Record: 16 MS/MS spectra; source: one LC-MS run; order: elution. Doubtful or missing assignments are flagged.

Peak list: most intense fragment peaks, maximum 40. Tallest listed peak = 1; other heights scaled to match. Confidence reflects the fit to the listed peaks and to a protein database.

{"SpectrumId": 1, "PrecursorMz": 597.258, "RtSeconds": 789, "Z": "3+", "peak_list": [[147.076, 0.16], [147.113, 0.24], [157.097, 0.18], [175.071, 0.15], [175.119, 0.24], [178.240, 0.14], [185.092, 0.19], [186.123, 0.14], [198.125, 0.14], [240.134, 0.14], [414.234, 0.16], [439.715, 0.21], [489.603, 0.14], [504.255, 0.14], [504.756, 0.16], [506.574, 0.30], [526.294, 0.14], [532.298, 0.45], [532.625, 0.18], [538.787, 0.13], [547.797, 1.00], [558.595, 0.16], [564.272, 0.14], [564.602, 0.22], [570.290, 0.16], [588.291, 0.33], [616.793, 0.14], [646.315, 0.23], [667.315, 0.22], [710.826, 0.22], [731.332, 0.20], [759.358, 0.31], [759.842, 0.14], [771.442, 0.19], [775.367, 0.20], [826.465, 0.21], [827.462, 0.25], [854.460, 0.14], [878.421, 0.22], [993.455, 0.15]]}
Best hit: SSPSTGS(ph)LDSGNESKEK
Probability correct: 90%
Other possibilities: SSPST(ph)GSLDSGNESKEK, 10%
The site of the modification is ambiguous.
Chemical formula: C67H113N20O35P
Intensity explained: 26%
Peak identities (top candidate): 147.076 a2, 147.113 y1, 175.071 b2, 439.715 y8^2, 564.602 prec-98^3, 616.793 y12-98^2, 667.315 y13-98^2, 710.826 y14-98^2, 759.358 y15-98^2, 878.421 y8, 993.455 y9

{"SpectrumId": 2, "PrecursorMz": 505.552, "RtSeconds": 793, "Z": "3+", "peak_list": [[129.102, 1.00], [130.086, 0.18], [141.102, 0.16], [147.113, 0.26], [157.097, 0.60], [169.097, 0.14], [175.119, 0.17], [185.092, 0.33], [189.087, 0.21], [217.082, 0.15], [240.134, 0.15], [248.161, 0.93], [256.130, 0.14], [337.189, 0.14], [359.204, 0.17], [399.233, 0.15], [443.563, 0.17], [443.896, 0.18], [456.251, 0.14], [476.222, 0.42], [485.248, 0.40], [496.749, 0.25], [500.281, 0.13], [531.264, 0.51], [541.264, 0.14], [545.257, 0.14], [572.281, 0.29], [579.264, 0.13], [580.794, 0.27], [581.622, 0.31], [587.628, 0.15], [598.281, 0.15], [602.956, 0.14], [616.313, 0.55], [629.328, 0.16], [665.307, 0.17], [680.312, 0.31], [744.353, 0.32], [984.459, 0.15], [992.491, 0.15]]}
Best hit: RLETEDTSGS(ph)PSR
Probability correct: 85%
Chemical formula: C56H96N19O28P
Intensity explained: 17%
Peak identities: 175.119 y1, 359.204 y3, 399.233 b3, 485.248 y5-98, 500.281 b4, 572.281 y6-98, 629.328 b5, 744.353 b6

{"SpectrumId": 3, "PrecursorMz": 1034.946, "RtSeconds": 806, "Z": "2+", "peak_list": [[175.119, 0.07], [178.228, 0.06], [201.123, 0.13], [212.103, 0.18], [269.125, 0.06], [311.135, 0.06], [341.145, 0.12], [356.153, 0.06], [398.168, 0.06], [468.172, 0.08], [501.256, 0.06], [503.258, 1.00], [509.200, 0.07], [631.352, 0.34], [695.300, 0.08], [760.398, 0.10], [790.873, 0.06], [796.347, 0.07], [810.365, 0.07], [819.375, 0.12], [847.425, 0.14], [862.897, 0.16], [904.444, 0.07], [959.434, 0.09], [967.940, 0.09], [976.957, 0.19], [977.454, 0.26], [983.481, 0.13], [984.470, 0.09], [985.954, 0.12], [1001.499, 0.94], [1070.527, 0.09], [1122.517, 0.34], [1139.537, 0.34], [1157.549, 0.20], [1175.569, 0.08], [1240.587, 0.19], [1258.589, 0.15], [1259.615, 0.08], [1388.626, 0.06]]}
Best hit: EVSGPNETSS(ph)PGSEKPSGSR
Probability correct: 90%
Chemical formula: C79H130N25O38P
Intensity explained: 64%
Peak identities: 175.119 y1, 201.123 a2, 212.103 PN internal, 269.125 GPN internal, 341.145 PNE internal, 356.153 SGPN internal, 398.168 GPNE internal, 501.256 y10^2, 503.258 y5, 631.352 y6, 695.300 b7-18, 760.398 y7, 796.347 b8-18, 847.425 y8, 904.444 y9, 983.481 y10-18, 984.470 y10-17, 985.954 prec-98^2, 1001.499 y10, 1070.527 y11-98, 1157.549 y12-98, 1258.589 y13-98

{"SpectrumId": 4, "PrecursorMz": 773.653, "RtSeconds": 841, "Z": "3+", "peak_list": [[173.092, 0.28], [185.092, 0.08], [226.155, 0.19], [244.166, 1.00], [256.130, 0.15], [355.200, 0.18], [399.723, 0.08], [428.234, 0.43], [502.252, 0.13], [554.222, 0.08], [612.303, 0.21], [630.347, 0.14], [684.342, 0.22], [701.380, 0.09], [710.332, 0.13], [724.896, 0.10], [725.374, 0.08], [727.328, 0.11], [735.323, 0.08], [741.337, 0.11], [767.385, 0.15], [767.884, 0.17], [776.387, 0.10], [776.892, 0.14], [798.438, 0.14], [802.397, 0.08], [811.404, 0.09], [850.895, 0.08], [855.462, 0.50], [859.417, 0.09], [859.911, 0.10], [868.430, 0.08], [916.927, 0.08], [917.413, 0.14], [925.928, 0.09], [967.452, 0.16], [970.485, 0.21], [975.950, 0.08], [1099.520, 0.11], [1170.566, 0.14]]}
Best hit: ATTDNS(ph)PSS(ph)KAEDGPAKEEPK
Probability correct: 70%
Other possibilities: ATTDNS(ph)PS(ph)SKAEDGPAKEEPK, 20%; ATT(ph)DNSPSS(ph)KAEDGPAKEEPK, 5%
The site of the modification is ambiguous.
Peak identities (top candidate): 173.092 b2, 185.092 PS internal, 226.155 y2-18, 244.166 y2, 256.130 b3-18, 355.200 y3-18, 399.723 y7^2, 428.234 y8^2, 502.252 y4, 630.347 y5, 684.342 y13-98^2, 701.380 y6, 776.387 y15-98^2, 776.892 y15-98^2 M+1, 798.438 y7, 855.462 y8, 970.485 y9, 1099.520 y10, 1170.566 y11

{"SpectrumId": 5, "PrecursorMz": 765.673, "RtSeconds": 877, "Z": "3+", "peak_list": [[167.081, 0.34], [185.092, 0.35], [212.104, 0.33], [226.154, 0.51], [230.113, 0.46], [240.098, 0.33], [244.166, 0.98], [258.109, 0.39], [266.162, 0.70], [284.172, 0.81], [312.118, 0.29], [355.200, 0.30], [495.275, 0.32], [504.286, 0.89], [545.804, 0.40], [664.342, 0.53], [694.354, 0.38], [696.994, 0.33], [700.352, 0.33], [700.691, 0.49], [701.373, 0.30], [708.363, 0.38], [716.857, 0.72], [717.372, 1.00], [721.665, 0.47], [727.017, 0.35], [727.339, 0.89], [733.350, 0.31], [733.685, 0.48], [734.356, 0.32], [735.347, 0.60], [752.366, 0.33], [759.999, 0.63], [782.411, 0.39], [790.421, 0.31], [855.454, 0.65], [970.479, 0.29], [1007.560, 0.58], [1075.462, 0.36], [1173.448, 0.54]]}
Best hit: QEATPRS(ph)PC(cam)T(ph)PKEQQLHK
Probability correct: 60%
Other possibilities: QEAT(ph)PRSPC(cam)T(ph)PKEQQLHK, 30%
The site of the modification is ambiguous.
Peak identities (top candidate): 230.113 a2, 240.098 b2-18, 258.109 b2, 266.162 y2-18, 284.172 y2, 312.118 b3-17, 355.200 PKE internal, 495.275 y8-18^2, 504.286 y8^2, 545.804 y9-98^2, 752.366 b7-98, 759.999 prec-17^3, 782.411 y6, 1007.560 y8, 1075.462 y17-17^2

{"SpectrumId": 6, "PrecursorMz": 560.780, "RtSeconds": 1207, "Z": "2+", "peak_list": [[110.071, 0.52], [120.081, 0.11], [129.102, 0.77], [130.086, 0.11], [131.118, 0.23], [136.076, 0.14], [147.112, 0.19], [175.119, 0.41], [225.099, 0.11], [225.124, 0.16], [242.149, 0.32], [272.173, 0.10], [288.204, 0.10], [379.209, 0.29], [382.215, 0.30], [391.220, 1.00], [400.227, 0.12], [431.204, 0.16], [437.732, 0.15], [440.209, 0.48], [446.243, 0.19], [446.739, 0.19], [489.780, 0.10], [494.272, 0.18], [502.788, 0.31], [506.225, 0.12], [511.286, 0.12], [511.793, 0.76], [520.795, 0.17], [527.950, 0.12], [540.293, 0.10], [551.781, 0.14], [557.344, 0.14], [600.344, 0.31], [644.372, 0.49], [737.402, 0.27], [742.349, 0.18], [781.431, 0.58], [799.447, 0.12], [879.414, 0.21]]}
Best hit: LQHSTS(ph)VLR
Probability correct: 55%
Other possibilities: LQHST(ph)SVLR, 35%; LQHS(ph)TSVLR, 5%
The site of the modification is ambiguous.
Peak identities (top candidate): 110.071 Imm-H, 175.119 y1, 225.099 HS internal, 225.124 b2-17, 242.149 b2, 288.204 y2, 379.209 b3, 391.220 y7-98^2, 431.204 y7-18^2, 440.209 y7^2, 511.793 prec-98^2, 551.781 prec-18^2, 557.344 y5-98, 644.372 y6-98, 742.349 y6, 781.431 y7-98, 879.414 y7

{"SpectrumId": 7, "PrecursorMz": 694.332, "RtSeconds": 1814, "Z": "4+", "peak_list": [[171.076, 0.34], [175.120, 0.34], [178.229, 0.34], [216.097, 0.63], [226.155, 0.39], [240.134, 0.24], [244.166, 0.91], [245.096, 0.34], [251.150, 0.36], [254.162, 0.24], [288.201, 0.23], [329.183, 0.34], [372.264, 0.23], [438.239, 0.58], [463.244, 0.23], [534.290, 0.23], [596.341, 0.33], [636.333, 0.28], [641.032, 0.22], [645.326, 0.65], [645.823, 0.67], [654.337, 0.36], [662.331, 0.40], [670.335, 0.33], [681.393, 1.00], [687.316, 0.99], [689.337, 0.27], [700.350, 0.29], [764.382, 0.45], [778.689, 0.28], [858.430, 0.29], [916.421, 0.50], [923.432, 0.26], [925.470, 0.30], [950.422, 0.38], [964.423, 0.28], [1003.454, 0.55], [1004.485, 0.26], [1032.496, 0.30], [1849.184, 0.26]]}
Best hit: SGAILHSS(ph)PESTSHQLHPM(ox)PPDKPK
Probability correct: 75%
Other possibilities: SGAILHS(ph)SPESTSHQLHPM(ox)PPDKPK, 15%
The site of the modification is ambiguous.
Peak identities (top candidate): 216.097 b3, 226.155 y2-18, 244.166 y2, 329.183 b4, 372.264 y3, 463.244 y8^2, 681.393 y6, 764.382 y13^2, 858.430 y15^2

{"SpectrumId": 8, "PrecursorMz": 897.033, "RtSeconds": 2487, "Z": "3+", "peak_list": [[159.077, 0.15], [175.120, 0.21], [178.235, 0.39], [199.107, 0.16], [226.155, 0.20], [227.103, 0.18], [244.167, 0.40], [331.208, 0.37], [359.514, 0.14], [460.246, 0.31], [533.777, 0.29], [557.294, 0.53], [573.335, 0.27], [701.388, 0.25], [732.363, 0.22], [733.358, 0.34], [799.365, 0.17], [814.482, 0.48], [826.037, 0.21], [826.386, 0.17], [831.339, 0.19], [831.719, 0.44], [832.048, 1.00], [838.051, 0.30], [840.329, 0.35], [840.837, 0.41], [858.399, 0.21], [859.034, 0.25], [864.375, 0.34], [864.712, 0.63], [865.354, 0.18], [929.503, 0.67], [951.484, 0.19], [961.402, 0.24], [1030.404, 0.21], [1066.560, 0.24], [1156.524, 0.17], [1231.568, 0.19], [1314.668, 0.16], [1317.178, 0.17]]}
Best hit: TGES(ph)ARSEDDAAS(ph)GEHDIQIEGVR
Probability correct: 50%
Other possibilities: TGESARS(ph)EDDAAS(ph)GEHDIQIEGVR, 30%; T(ph)GESARSEDDAAS(ph)GEHDIQIEGVR, 10%
The site of the modification is ambiguous.
Peak identities (top candidate): 159.077 b2, 175.120 y1, 331.208 y3, 460.246 y4, 533.777 y9^2, 573.335 y5, 701.388 y6, 732.363 y14-98^2, 814.482 y7, 864.375 prec-98^3, 864.712 prec-98^3 M+1, 929.503 y8, 1030.404 b10-98, 1066.560 y9

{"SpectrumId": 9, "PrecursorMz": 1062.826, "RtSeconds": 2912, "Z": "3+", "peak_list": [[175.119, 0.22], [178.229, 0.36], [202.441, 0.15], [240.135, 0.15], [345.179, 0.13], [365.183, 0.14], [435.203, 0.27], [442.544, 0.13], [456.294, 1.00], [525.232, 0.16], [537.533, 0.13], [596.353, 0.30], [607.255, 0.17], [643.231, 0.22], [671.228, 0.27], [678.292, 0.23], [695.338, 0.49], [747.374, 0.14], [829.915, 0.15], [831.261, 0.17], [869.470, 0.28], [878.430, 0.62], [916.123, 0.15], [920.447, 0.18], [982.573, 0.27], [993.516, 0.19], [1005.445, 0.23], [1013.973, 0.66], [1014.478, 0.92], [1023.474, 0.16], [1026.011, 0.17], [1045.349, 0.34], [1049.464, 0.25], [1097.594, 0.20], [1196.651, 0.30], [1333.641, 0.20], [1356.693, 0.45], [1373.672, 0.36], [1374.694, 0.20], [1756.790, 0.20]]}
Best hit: EKSPPDQSAVPNT(ph)PPSTPVKLEEAGDGC(cam)AK
Probability correct: 40%
Other possibilities: EKSPPDQS(ph)AVPNTPPSTPVKLEEAGDGC(cam)AK, 40%; EKS(ph)PPDQSAVPNTPPSTPVKLEEAGDGC(cam)AK, 10%
The site of the modification is ambiguous.
Peak identities (top candidate): 240.135 b2-18, 345.179 b3, 435.203 y4, 525.232 y10^2, 607.255 y6, 678.292 y7, 829.915 y16^2, 878.430 y17^2, 1049.464 y10, 1333.641 b13-98, 1373.672 y13

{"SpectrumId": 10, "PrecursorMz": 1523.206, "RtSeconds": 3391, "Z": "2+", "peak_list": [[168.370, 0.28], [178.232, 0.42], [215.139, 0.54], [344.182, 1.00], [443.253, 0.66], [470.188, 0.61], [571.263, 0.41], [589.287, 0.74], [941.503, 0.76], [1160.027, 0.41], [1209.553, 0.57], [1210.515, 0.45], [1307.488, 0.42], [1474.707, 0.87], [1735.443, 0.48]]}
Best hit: TLEVVSPSQSVTGSAGHTPYYQS(ph)PTDEK
Probability correct: 85%
Chemical formula: C128H198N33O51P
Intensity explained: 54%
Peak identities: 215.139 b2, 344.182 b3, 443.253 b4, 589.287 y5, 941.503 b9, 1160.027 y22-98^2, 1209.553 y10-98

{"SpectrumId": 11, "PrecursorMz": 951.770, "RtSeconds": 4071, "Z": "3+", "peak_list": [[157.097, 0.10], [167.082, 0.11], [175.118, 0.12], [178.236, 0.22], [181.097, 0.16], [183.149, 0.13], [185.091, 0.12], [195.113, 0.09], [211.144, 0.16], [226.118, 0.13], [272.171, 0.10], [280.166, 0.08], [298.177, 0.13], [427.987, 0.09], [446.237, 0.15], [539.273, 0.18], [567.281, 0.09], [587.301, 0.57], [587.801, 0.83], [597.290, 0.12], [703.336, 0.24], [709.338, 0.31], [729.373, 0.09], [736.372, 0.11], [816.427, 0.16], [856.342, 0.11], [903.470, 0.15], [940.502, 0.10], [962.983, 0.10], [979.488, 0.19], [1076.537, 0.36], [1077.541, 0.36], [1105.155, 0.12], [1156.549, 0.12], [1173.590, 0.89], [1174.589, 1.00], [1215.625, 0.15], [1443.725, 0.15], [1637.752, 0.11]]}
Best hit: SPLLS(ph)ASHSGNVT(ph)PTAPPYLQESSPR
Probability correct: 30%
Other possibilities: SPLLSAS(ph)HSGNVT(ph)PTAPPYLQESSPR, 20%; SPLLSASHS(ph)GNVT(ph)PTAPPYLQESSPR, 15%; SPLLSASHSGNVT(ph)PT(ph)APPYLQESSPR, 5%
The site of the modification is ambiguous.
Peak identities (top candidate): 157.097 a2, 167.082 b2-18, 175.118 y1, 183.149 PL-28 internal, 185.091 b2, 195.113 PP internal, 211.144 PL internal, 272.171 y2, 280.166 b3-18, 298.177 b3, 446.237 y4, 587.301 y10^2, 587.801 y10^2 M+1, 703.336 y6, 816.427 y7, 979.488 y8, 1076.537 y9, 1077.541 y9 M+1, 1156.549 y10-17, 1173.590 y10, 1174.589 y10 M+1

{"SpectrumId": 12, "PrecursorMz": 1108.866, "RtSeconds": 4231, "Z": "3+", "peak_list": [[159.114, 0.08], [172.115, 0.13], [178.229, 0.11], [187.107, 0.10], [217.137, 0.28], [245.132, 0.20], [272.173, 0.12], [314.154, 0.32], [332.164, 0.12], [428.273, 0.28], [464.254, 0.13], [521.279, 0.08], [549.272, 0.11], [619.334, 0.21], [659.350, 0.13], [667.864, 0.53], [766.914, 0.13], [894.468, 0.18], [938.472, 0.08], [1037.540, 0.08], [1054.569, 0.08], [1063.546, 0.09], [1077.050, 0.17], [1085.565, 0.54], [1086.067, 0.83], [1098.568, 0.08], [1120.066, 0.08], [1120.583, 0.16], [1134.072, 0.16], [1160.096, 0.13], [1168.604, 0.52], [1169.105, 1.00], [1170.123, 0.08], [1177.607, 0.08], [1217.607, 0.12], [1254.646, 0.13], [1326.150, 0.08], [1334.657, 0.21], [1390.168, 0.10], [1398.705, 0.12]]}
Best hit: MLSVQC(cam)ATPS(ph)PPTSPASPTPPVNPLSSDRPR
Probability correct: 95%
Chemical formula: C138H227N40O49PS2
Intensity explained: 81%
Peak identities: 159.114 SV-28 internal, 187.107 SV internal, 217.137 a2, 245.132 b2, 272.173 y2, 314.154 b3-18, 332.164 b3, 428.273 y3, 464.254 y8^2, 521.279 y9^2, 619.334 y11^2, 659.350 y12-17^2, 667.864 y12^2, 766.914 y14^2, 894.468 y17^2, 1077.050 y21-17^2, 1085.565 y21^2, 1086.067 y21^2 M+1, 1120.066 y22-98^2, 1168.604 y23-98^2, 1169.105 y23-98^2 M+1, 1217.607 y23^2, 1254.646 y25-98^2, 1334.657 y26-98^2, 1398.705 y27-98^2

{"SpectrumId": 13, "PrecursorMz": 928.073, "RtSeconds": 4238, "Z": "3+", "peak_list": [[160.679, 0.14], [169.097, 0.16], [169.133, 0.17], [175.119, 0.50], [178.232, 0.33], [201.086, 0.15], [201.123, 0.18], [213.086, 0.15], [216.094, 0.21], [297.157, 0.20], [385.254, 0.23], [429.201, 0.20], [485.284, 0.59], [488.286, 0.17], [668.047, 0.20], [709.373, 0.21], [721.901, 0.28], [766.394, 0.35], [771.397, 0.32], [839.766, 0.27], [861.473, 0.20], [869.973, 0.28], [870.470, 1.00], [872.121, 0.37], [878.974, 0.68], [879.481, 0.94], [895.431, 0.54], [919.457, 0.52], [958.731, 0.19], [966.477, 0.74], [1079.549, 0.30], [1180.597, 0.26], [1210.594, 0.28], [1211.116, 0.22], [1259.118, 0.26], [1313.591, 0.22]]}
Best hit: T(ph)PSELHNDNFS(ph)LSTIAEGSHPNVR
Probability correct: 25%
Other possibilities: T(ph)PSELHNDNFSLS(ph)TIAEGSHPNVR, 25%; T(ph)PS(ph)ELHNDNFSLSTIAEGSHPNVR, 15%; TPSELHNDNFS(ph)LS(ph)TIAEGSHPNVR, 5%
The site of the modification is ambiguous.
Peak identities (top candidate): 175.119 y1, 485.284 y4, 709.373 y6, 766.394 y7, 895.431 y8, 966.477 y9, 1079.549 y10, 1180.597 y11

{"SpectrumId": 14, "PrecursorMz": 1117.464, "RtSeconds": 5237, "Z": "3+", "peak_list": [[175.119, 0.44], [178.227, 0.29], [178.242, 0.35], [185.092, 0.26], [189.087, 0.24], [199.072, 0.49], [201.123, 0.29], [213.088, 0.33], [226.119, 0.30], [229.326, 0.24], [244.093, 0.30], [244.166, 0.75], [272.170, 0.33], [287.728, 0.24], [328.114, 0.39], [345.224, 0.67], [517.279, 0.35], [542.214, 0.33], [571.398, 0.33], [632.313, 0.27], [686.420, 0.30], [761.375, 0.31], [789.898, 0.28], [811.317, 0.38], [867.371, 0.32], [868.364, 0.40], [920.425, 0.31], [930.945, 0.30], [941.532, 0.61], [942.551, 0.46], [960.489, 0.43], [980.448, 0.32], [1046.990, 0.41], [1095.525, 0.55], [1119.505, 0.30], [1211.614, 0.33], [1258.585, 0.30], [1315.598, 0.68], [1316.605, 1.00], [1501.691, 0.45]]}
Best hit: ES(ph)ESSDHPPMVSEEDISVGYSTFQDC(cam)LPK
Probability correct: 50%
Other possibilities: ESESS(ph)DHPPMVSEEDISVGYSTFQDC(cam)LPK, 20%; ESES(ph)SDHPPMVSEEDISVGYSTFQDC(cam)LPK, 10%; ESESSDHPPMVS(ph)EEDISVGYSTFQDC(cam)LPK, 5%
The site of the modification is ambiguous.
Peak identities (top candidate): 199.072 b2-98, 244.166 y2, 328.114 b3-98, 517.279 y4, 632.313 y5, 1095.525 y9, 1258.585 y10, 1315.598 y11, 1316.605 y11 M+1, 1501.691 y13

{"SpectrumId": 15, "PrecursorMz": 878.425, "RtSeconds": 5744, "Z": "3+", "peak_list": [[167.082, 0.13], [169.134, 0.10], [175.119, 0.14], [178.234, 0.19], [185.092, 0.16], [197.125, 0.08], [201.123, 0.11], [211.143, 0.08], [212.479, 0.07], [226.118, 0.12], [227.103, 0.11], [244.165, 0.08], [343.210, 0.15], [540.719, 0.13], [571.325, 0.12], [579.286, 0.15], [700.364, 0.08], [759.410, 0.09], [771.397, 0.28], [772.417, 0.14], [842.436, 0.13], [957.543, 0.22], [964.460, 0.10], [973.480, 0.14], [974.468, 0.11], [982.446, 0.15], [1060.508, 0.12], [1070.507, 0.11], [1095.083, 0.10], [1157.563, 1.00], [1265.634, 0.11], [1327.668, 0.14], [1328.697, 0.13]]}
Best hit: TLS(ph)PSEEAQGLLGLPSMAAEVEAPR
Probability correct: 55%
Other possibilities: T(ph)LSPSEEAQGLLGLPSMAAEVEAPR, 25%; TLSPS(ph)EEAQGLLGLPSMAAEVEAPR, 15%
The site of the modification is ambiguous.
Peak identities (top candidate): 167.082 PS-18 internal, 175.119 y1, 185.092 PS internal, 197.125 b2-18, 211.143 LP internal, 343.210 y3, 571.325 y5, 579.286 y11^2, 700.364 y6, 771.397 y7, 842.436 y8, 973.480 y9, 982.446 b10-98, 1060.508 y10, 1157.563 y11, 1265.634 b13-98, 1327.668 y13

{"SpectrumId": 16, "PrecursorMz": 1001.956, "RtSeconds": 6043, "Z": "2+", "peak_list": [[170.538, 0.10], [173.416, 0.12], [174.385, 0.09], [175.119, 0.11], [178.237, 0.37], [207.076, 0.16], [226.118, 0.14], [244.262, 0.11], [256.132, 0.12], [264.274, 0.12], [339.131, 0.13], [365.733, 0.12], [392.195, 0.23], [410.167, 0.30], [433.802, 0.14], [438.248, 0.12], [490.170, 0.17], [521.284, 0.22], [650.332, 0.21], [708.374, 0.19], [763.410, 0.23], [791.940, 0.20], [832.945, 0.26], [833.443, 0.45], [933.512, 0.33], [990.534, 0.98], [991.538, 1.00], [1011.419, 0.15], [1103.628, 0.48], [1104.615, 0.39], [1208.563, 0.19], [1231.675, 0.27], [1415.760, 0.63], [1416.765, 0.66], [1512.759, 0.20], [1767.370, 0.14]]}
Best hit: AAT(ph)PS(ph)PSGAIGGLLEQFAR
Probability correct: 99%
Chemical formula: C81H133N23O32P2
Intensity explained: 55%
Peak identities: 175.119 y1, 226.118 b3-98, 490.170 b5-98, 521.284 y4, 650.332 y5, 763.410 y6, 933.512 y8, 990.534 y9, 991.538 y9 M+1, 1103.628 y10, 1231.675 y12, 1415.760 y14, 1416.765 y14 M+1

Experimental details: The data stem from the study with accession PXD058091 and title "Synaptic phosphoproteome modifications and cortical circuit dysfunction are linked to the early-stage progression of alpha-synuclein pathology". Species sampled: Mus musculus. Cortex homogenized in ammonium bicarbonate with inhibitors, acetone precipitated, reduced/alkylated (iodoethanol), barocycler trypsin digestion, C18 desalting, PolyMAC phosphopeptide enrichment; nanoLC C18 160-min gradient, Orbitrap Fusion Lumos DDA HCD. The sample: strain: C57; material: sensorimotor cortex homogenate; treatment: monomeric alpha-synuclein (control); time: 3 months post-injection; extract: phosphopeptide enrichment (PolyMAC). Digestion protease: trypsin. Instrument = Orbitrap Fusion Lumos; fragmentation = HCD.